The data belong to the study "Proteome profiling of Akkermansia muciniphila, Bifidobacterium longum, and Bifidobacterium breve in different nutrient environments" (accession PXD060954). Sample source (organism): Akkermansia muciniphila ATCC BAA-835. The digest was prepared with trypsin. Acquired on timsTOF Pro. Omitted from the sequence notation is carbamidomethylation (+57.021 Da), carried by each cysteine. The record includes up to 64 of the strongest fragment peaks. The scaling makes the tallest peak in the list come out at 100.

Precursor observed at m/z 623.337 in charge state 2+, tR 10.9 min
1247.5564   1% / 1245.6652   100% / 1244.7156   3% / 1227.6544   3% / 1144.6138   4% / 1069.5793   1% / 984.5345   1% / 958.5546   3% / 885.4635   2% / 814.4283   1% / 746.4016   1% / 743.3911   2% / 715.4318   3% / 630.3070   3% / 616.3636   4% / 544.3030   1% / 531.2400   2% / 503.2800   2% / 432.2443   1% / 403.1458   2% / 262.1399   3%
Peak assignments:
- y2, 262.14
- y4, 432.24
- y5, 503.28
- y6, 616.36
- y7, 715.43
- y9, 958.55
- y10++, 544.30
- y11, 1144.61
- b4, 403.15
- b5, 531.24
- b6, 630.31
- b7, 743.39
- b8, 814.43
- b9, 885.46
- b10, 984.53
- y10-H2O, 1069.58
- prec, 1245.67
First choice: TGEDKVIAAVDK (confidence 99%)
Monoisotopic mass: 1244.6612 Da | Share of listed intensity explained: 94% | Bonds covered: 10 of 11 | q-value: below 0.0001 | Protein match: Uncharacterized protein (Amuc_0126, B2ULS6) | Position in protein: 726-737 | Precursor neutral mass: 1244.659 Da | Residues the ladder does not order: D11-K12